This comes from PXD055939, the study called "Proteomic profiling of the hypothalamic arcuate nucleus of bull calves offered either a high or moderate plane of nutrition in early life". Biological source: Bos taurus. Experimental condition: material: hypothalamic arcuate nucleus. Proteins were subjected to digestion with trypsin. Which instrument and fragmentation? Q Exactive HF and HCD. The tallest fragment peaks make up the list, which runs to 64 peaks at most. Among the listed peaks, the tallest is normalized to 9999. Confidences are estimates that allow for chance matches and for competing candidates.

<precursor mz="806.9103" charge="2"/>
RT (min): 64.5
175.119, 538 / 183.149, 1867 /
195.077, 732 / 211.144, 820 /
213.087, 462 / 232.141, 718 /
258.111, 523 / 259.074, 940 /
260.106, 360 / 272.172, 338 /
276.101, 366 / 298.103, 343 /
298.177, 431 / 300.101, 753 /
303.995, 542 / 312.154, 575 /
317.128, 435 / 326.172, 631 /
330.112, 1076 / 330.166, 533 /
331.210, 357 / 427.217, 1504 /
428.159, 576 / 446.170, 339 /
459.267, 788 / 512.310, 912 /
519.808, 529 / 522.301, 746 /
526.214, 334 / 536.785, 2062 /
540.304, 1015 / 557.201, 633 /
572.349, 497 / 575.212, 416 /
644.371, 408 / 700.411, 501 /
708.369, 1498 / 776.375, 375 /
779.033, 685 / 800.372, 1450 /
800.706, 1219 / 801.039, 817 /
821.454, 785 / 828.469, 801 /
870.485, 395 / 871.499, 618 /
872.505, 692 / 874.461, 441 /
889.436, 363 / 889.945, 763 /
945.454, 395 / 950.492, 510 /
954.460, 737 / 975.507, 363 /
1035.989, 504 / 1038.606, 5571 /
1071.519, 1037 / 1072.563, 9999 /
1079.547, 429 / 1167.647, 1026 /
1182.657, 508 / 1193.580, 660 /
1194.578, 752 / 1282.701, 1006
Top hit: EGMQEPIQQLGAVGR
Reliability: 0.99
Precursor error: +1.3 ppm | Share of listed intensity explained: 25% | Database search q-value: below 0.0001 | From protein: Immunoglobulin superfamily member 1 (IGSF1, A0AAA9SNC4) | Position in protein: 759-773 | Measured neutral mass: 1611.806 Da
Fragment assignments: 175.119 (y1), 232.141 (y2), 300.101 (b3-H2O), 317.128 (int(GMQ)), 331.210 (y3), 428.159 (b4-H2O), 446.170 (b4), 459.267 (y5), 519.808 (y10^2), 557.201 (b5-H2O), 572.349 (y6), 575.212 (b5), 700.411 (y7), 828.469 (y8), 1038.606 (y10), 1167.647 (y11)
Apparently also in the isolation window: LTDPIPTTETSIAPR (2+, m/z 806.43): 272.172 (y2), 330.166 (b3), 427.217 (b4), 540.304 (b5), 644.371 (y6), 874.461 (y8), 975.507 (y9), 1072.563 (y10), 1282.701 (y12)